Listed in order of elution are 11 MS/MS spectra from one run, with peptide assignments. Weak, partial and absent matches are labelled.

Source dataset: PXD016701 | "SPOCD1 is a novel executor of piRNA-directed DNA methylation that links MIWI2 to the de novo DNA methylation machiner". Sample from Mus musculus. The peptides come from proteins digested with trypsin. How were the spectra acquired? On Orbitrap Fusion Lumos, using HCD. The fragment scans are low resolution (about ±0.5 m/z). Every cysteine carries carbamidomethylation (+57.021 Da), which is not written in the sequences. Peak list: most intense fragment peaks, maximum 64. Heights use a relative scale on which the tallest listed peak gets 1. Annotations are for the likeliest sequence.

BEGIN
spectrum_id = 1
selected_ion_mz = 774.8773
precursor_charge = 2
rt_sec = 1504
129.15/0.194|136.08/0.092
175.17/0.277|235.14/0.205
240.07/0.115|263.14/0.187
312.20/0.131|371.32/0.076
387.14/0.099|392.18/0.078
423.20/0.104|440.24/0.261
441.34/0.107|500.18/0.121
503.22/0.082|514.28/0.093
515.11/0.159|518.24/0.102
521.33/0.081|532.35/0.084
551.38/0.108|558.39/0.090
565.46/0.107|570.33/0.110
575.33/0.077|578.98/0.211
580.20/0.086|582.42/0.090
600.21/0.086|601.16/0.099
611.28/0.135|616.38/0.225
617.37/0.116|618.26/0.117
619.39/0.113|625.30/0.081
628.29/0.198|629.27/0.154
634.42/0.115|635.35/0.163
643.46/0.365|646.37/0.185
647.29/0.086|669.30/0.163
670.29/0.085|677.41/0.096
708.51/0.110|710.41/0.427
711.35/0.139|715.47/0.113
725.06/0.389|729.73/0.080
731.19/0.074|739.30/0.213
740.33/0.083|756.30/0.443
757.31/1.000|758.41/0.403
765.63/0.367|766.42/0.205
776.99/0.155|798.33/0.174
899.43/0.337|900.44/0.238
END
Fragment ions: 175.17 = y1 +R, 312.20 = y2 +H, 440.24 = y3 +K, 669.30 = y5 +ND, 798.33 = y6 +E, 899.43 = y7 +T, 514.28 = y8^2 +K, 578.98 = y9^2 +E, 643.46 = y10^2 +E, 725.06 = y11^2 +Y, 263.14 = b2 +VY, 392.18 = b3 +E, 521.33 = b4 +E, 423.20 = y3-NH3, 503.22 = b4-H2O, 235.14 = a2, 765.63 = precursor-H2O^2, 136.08 = Y immonium, 441.34 = y3 iso1, 670.29 = y5 iso1, 900.44 = y7 iso1
Sequences that fit:
1. VYEEKTENDKHR as its M+1 isotope (0.99)

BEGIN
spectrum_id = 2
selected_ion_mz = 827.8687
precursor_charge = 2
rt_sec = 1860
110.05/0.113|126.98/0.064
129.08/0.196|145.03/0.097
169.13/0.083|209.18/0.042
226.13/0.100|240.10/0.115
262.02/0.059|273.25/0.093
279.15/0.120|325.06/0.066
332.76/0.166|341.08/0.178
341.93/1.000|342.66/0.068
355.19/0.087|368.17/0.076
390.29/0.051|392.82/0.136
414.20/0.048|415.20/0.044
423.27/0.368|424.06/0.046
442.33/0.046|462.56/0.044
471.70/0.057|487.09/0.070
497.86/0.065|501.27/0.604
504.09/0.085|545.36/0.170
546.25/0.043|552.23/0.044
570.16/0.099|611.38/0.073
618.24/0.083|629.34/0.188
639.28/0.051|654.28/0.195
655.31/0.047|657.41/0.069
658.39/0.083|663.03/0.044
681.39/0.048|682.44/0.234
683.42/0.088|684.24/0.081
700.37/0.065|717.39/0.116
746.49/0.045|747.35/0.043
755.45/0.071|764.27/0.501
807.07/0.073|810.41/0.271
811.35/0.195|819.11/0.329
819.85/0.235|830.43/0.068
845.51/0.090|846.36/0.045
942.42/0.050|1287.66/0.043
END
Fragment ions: 262.02 = y2 +SR, 390.29 = y3 +Q, 654.28 = y5 +TY, 1287.66 = y12, 764.27 = y15^2 +PAA, 226.13 = b2 +KP, 368.17 = b4 +AA, 570.16 = b6 +SD, 657.41 = b7 +S, 501.27 = b11^2, 209.18 = b2-NH3, 279.15 = b3-H2O, 552.23 = b6-H2O, 639.28 = b7-H2O, 629.34 = a7, 819.11 = precursor-H2O^2, 655.31 = y5 iso1
Sequences that fit:
1. KPAASDSGN(+0.98)GDTYQSR (0.85)

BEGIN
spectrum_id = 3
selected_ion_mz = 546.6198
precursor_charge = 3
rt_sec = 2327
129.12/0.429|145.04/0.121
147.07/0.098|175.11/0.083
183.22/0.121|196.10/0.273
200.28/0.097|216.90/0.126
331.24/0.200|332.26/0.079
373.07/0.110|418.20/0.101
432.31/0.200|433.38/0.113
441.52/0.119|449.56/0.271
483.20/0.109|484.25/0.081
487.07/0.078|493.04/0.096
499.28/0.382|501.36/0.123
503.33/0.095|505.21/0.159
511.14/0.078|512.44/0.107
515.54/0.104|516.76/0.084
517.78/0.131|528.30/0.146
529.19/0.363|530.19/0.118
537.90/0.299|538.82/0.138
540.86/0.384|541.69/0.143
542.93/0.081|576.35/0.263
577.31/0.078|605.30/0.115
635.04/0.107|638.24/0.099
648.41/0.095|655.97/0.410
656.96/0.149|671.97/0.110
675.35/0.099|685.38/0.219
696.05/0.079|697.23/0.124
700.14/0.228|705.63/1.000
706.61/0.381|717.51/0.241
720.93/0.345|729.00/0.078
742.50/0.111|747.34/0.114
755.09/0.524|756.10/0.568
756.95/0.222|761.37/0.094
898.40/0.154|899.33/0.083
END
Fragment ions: 175.11 = y1 +R, 331.24 = y2 +R, 432.31 = y3 +T, 648.41 = y5 +TD, 512.44 = y8^2 +NNF, 605.30 = y10^2 +GE, 655.97 = y11^2 +T, 705.63 = y12^2 +V, 755.09 = y13^2 +V, 487.07 = b9-NH3^2
Sequences that fit:
1. KVVTGENNFTDTRR as its M+1 isotope (0.99)

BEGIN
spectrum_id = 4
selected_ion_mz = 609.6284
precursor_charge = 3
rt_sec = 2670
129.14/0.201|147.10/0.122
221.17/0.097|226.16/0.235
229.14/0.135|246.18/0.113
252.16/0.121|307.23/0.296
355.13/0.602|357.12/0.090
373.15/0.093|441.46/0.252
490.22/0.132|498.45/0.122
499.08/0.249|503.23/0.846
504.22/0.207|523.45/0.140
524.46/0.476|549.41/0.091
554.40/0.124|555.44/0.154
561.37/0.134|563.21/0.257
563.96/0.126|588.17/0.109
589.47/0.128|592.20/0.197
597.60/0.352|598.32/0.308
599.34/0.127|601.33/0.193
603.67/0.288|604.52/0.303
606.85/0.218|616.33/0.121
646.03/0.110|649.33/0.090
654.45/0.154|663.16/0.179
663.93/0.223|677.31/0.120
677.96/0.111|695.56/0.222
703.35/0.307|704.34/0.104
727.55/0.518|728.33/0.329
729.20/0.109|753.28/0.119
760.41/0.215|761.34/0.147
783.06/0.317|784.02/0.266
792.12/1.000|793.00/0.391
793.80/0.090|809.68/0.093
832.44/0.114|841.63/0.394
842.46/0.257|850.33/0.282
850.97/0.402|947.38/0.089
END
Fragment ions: 147.10 = y1 +K, 727.55 = y12^2, 792.12 = y13^2 +E, 841.63 = y14^2 +V, 373.15 = b4, 226.16 = b3-H2O, 355.13 = b4-H2O, 616.33 = b6-H2O, 561.37 = y9^2 or y14^3, 677.31 = y11^2 or a7
Sequences that fit:
1. GSVETCAKAEEEIM(+15.99)KK as its M+1 isotope (0.99)

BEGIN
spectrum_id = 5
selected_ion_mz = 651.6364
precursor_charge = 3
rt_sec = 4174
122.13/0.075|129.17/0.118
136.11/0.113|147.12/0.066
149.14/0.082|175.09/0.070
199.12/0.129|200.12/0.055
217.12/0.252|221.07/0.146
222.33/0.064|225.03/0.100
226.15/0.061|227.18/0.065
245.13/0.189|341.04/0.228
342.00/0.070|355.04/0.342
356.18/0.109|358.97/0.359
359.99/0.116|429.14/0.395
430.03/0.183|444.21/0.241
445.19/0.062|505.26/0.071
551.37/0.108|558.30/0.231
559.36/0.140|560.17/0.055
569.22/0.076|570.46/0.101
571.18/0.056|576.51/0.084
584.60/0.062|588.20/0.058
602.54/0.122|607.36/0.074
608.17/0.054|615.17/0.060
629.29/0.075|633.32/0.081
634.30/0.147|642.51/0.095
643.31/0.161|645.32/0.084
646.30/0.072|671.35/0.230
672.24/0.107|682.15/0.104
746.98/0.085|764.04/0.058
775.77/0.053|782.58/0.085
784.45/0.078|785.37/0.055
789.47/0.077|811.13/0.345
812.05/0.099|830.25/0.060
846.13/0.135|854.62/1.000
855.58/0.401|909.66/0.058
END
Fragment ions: 175.09 = y1 +R, 444.21 = y4 +PAT, 558.30 = y5 +N, 671.35 = y6 +L, 784.45 = y7 +L, 746.98 = y12^2, 782.58 = y13^2 +A, 811.13 = y14^2 +G, 854.62 = y15^2 +S, 245.13 = b2 +DE, 227.18 = b2-H2O, 217.12 = a2, 645.32 = precursor-H2O^3, 136.11 = Y immonium, 445.19 = y4 iso1, 672.24 = y6 iso1
Sequences that fit:
1. DESGANRDCYLLNPATR as its M+1 isotope (0.99)

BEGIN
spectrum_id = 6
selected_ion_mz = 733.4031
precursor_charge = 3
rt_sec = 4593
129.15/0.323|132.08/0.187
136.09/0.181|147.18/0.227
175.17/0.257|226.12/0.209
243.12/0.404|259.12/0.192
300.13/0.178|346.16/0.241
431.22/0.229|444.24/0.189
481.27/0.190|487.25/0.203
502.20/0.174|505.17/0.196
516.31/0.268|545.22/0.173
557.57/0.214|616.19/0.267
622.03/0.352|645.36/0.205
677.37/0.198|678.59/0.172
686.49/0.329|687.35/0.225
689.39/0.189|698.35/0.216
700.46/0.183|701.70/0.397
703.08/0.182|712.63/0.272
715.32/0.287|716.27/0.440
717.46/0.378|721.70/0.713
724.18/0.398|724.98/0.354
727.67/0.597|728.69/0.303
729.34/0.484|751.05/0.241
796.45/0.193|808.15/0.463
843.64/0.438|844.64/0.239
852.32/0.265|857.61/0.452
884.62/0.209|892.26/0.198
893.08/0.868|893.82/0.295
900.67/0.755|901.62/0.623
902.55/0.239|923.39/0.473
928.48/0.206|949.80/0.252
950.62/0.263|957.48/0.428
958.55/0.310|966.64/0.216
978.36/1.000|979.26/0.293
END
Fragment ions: 175.17 = y1 +R, 487.25 = y4 +LAQ, 616.19 = y5 +E, 729.34 = y6 +L, 893.08 = y15^2, 949.80 = y16^2 +L, 978.36 = y17^2 +G, 243.12 = b2 +NQ, 300.13 = b3 +G, 226.12 = b2-NH3, 698.35 = a7, 857.61 = y7 or y14^2
Sequences that fit:
1. NQGLALERVETEKLELAQR as its M+1 isotope (0.90)

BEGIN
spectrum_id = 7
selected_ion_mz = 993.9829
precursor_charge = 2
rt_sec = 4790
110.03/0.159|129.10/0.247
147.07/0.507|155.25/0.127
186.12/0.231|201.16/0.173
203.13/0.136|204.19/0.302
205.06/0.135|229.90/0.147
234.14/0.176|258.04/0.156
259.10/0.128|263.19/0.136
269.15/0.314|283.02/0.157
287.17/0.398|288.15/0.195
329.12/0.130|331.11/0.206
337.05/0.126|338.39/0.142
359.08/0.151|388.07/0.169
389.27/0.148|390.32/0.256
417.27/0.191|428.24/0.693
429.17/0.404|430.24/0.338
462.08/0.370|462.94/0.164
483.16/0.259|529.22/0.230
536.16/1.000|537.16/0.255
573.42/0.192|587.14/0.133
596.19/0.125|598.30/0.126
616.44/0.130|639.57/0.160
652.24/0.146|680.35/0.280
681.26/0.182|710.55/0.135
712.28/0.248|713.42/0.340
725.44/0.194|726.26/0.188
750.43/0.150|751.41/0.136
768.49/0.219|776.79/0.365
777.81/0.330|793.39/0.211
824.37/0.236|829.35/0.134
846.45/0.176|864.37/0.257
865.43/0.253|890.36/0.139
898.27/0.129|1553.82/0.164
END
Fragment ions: 147.07 = y1 +K, 234.14 = y2 +S, 331.11 = y3 +P, 428.24 = y4 +P, 529.22 = y5 +T, 725.44 = y7 +PV, 598.30 = y12^2, 776.79 = y15^2 +PCT, 186.12 = b2 +AN, 287.17 = b3 +T, 129.10 = y1-H2O, 269.15 = b3-H2O, 417.27 = b4-NH3
Sequences that fit:
1. ANTFPCTPVSGEPVTPPSK as its M+1 isotope (0.98)

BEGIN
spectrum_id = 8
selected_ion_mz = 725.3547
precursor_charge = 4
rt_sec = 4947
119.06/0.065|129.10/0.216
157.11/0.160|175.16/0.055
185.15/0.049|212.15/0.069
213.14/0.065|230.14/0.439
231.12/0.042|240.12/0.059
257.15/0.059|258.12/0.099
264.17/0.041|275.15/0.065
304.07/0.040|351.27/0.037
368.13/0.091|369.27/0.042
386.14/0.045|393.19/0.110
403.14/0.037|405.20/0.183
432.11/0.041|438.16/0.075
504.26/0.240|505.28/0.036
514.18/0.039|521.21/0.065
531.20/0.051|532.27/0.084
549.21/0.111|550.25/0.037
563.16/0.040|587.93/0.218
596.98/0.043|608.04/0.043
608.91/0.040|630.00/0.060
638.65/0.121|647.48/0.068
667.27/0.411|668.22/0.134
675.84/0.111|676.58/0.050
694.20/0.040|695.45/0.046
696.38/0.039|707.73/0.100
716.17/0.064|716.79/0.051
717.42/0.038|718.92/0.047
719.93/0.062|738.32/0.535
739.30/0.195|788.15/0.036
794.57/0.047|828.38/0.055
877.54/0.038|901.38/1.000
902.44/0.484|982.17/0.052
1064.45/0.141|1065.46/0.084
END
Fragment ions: 549.21 = y10^2, 1064.45 = y20^2, 258.12 = b2 +EQ, 386.14 = b3 +Q, 901.38 = b16^2, 157.11 = y1-H2O, 532.27 = y6-H2O, 240.12 = b2-H2O, 368.13 = b3-H2O, 230.14 = a2
Sequences that fit:
1. EQQEVRARPFSALTTSCKEEGGSSSR as its M+1 isotope (0.55)

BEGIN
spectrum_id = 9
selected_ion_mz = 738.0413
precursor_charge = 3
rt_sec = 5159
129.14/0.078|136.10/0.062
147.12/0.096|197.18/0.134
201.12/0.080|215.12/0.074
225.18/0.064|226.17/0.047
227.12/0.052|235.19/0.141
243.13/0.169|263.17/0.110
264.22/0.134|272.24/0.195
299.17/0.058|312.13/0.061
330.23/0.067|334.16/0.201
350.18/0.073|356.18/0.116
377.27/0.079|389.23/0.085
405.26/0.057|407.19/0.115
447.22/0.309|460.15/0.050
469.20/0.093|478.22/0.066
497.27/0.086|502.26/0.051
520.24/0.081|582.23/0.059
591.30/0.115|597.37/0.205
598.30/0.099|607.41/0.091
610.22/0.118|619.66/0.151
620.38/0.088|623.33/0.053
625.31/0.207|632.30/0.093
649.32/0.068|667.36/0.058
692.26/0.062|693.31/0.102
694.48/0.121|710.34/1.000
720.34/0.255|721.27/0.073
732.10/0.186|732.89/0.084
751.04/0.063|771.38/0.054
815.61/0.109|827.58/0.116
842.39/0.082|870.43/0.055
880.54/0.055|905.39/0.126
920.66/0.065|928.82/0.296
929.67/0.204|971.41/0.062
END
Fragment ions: 272.24 = y2 +PR, 597.37 = y5 +PEV, 299.17 = y5^2, 607.41 = y10^2, 694.48 = y12^2 +SS, 751.04 = y13^2 +L, 815.61 = y14^2 +E, 928.82 = y16^2 +PE, 619.66 = y16^3, 243.13 = b2 +QN, 356.18 = b3 +L, 582.23 = b5 +PE, 225.18 = b2-H2O, 215.12 = a2, 693.31 = b12^2 or b6-H2O, 732.10 = precursor-H2O^3, 598.30 = y5 iso1
Sequences that fit:
1. QNLPEELSSCLNTKPEVPR as its M+1 isotope (0.99)

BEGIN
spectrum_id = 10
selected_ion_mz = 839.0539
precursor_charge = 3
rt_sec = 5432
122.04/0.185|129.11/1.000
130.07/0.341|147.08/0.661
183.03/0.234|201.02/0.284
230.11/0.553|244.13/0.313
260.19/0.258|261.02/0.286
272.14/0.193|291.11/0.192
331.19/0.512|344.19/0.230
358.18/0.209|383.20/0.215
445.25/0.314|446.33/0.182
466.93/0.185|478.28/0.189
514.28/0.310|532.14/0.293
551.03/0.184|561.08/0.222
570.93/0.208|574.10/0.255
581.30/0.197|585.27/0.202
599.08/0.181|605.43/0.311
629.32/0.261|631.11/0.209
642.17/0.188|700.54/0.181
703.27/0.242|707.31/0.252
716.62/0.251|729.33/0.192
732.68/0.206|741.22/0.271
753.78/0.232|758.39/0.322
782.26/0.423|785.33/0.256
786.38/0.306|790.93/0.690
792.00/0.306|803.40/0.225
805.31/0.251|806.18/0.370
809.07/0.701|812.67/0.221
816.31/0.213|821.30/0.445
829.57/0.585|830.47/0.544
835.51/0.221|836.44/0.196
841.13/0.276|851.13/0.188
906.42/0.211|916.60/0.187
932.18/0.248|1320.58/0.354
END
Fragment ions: 147.08 = y1 +K, 260.19 = y2 +L, 331.19 = y3 +A, 478.28 = y4 +F, 707.31 = y6 +ND, 835.51 = y7 +K, 605.43 = y10^2 +TLC, 906.42 = y15^2, 805.31 = y20^3, 230.11 = b2 +TK, 344.19 = b3 +N, 703.27 = b6 +EDD, 932.18 = b8 +ND, 466.93 = b8^2, 129.11 = y1-H2O
Sequences that fit:
1. TKNEDDNDIMETLCKNDFALK as its M+1 isotope (0.99)

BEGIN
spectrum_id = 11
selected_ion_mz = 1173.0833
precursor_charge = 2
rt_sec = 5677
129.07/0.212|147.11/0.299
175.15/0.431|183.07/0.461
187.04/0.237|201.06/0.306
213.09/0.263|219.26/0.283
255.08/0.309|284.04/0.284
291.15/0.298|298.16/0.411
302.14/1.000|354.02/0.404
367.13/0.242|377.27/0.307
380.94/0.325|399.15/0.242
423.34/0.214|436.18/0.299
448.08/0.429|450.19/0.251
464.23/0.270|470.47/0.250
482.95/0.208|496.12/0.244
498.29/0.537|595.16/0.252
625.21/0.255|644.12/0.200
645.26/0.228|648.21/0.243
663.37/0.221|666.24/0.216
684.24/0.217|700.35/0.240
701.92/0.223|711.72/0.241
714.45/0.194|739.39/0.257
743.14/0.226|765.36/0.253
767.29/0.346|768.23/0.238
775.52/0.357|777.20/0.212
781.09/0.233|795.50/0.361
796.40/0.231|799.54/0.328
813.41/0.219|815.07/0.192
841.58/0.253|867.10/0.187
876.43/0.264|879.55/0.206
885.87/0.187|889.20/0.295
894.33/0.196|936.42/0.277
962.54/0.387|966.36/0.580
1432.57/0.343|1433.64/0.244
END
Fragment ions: 175.15 = y1 +R, 377.27 = y3 +SD, 448.08 = y4 +A, 777.20 = y7 +SLE, 962.54 = y9 +GQ, 1432.57 = y14, 187.04 = b2 +VS, 302.14 = b3 +D, 625.21 = b6 +LPL, 813.41 = b8 +ST, 284.04 = b3-H2O, 795.50 = b8-H2O, 894.33 = b9-H2O, 796.40 = b8-H2O iso1, 1433.64 = y14 iso1
Sequences that fit:
1. VSDLPLSTVGQGVEGQSLEASDR as its M+1 isotope (0.85)